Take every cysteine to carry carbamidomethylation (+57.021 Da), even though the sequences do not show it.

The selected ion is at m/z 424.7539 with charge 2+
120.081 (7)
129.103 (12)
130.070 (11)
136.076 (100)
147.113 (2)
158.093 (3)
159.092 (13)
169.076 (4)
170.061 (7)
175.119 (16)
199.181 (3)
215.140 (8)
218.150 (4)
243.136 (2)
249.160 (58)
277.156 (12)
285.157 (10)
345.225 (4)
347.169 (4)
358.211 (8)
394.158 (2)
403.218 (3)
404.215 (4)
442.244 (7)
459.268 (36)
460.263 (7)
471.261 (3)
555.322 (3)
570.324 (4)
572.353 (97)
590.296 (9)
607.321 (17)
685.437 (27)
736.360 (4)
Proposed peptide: YLINGLR, probability 99%
Molecular formula: C39H65N11O10
Matched intensity: 73%
Bond coverage: 5 of 6
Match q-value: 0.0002
Organism: Brucella abortus
Observed mass: 847.493 Da
Fragment matches:
175.119 y1
345.225 y3
459.268 y4
572.353 y5
685.437 y6
277.156 b2
158.093 y1-NH3
442.244 y4-NH3
555.322 y5-NH3
249.160 a2
285.157 int. ING
136.076 immonium Y

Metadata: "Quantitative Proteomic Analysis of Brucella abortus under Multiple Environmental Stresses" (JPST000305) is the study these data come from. Organism: Brucella abortus. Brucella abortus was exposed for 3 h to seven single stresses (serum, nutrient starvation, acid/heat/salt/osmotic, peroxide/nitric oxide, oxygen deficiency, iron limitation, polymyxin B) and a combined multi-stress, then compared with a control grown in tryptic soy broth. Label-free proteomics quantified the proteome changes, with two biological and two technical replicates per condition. For digestion, trypsin was used. Mass spectrometer: Q Exactive.